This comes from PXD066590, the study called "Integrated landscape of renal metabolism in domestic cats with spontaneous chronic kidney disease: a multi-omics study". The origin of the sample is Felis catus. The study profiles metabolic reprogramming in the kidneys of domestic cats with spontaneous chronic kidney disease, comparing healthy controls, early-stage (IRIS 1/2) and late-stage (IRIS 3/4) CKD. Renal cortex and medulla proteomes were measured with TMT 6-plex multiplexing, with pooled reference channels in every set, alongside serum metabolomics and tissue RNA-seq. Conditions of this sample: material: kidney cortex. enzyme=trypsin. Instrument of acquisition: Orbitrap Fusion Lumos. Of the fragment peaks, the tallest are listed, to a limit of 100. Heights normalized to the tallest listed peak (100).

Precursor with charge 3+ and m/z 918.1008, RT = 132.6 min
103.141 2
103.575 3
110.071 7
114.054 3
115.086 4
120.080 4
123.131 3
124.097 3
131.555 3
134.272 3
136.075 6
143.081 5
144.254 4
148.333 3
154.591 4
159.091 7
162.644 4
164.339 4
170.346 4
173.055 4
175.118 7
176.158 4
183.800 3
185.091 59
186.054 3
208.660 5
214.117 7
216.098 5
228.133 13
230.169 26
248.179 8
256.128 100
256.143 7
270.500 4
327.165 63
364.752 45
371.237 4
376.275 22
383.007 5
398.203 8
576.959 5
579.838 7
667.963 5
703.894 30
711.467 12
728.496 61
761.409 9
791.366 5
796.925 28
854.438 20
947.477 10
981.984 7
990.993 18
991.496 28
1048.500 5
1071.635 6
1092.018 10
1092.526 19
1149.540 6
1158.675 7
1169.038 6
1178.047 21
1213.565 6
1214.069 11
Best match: [Acetyl]-AAAAAGDSDSWDADTFSVEDPVRK[TMT6plex]
Probability: 0.99
Modifications: acetylation on the N-terminus and a TMT 6/10/11-plex tag on K24
Intensity explained: 85%
From protein: Eukaryotic translation initiation factor 3 subunit J (EIF3J, A0ABI8A955)
Location: 2-25
Neutral mass: 2751.281 Da
Residues whose order the peaks leave open: T15-F16, V18-D20, P21-R23
Labelled peaks: 114.054 is b1, 115.086 is internal-AA-CO, 120.080 is Imm-F, 143.081 is internal-AA, 159.091 is Imm-W, 173.055 is internal-GD, 185.091 is b2, 214.117 is internal-AAA, 228.133 is a3, 230.169 is intact tag, 256.128 is b3, 327.165 is b4, 364.752 is y4^2+, 376.275 is y1, 398.203 is b5, 579.838 is y8^2+, 703.894 is y10^2+, 711.467 is y4-NH3, 728.496 is y4, 761.409 is y11^2+, 796.925 is y12^2+, 854.438 is y13^2+, 947.477 is y14^2+, 981.984 is y15-H2O^2+, 990.993 is y15^2+, 991.496 is y15^2+ M+1, 1048.500 is y16^2+, 1071.635 is y7, 1092.018 is y17^2+, 1092.526 is y17^2+ M+1, 1149.540 is y18^2+, 1158.675 is y8, 1169.038 is y19-H2O^2+, 1178.047 is y19^2+, 1213.565 is y20^2+, 1214.069 is y20^2+ M+1